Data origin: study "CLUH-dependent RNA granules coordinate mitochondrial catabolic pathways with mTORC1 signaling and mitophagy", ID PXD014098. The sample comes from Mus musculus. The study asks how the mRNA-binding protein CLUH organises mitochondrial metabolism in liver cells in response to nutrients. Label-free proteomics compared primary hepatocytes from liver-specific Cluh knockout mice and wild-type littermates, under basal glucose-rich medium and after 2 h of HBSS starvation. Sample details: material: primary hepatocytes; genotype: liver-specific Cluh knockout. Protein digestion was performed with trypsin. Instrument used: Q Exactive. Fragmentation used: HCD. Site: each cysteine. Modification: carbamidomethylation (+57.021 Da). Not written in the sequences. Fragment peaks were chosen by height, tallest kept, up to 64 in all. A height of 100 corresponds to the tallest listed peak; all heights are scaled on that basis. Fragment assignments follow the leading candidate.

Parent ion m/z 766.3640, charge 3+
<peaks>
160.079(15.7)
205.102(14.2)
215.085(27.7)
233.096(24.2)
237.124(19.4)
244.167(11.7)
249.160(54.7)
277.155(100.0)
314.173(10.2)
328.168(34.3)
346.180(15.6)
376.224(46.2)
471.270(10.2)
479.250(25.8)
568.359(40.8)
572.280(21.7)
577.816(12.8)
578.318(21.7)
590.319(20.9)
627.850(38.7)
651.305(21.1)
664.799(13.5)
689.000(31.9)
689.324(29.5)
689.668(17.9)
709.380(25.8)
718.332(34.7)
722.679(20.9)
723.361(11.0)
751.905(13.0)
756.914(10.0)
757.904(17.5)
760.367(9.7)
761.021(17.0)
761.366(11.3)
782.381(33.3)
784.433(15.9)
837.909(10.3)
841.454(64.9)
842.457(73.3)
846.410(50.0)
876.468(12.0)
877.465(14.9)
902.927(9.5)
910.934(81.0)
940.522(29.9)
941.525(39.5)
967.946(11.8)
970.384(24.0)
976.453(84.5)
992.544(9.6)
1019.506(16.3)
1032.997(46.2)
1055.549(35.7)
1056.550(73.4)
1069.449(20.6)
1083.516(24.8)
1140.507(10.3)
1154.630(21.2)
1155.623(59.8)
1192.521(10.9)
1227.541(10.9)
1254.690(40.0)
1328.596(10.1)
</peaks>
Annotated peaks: 976.453 y15²⁺, 910.934 y14²⁺, 846.410 y13²⁺, 1032.997 y16²⁺, 718.332 y11²⁺, 328.168 b3-H2O, 782.381 y12²⁺, 689.000 y16³⁺, 215.085 b2-H2O, 479.250 y7²⁺, 1083.516 y17²⁺, 233.096 b2, 572.280 y9²⁺, 651.305 y15³⁺, 722.679 y17³⁺, 346.180 b3, 205.102 a2, 967.946 y15-NH3²⁺
Peptide matches: {"MTIMEQKYEGEYRYVNSR": 0.99}
PTMs: none | Elemental formula: C99H153N27O32S2 | Calculated mass: 2296.0616 Da | Precursor error: +3.7 ppm | Backbone bonds with an ion: 9 of 17 | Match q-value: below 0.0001 | Protein: ATP-binding cassette sub-family D member 3 (Abcd3, P55096) | Location: 254-271 | Species: Mus musculus | Neutral mass: 2296.070 Da
Likely co-fragmented peptide: IYVVDVGSEPRAPK (2+), giving 244.167 y2, 277.155 b2, 376.224 b3, 568.359 y5, 590.319 b5, 784.433 y7, 841.454 y8, 940.522 y9, 1055.549 y10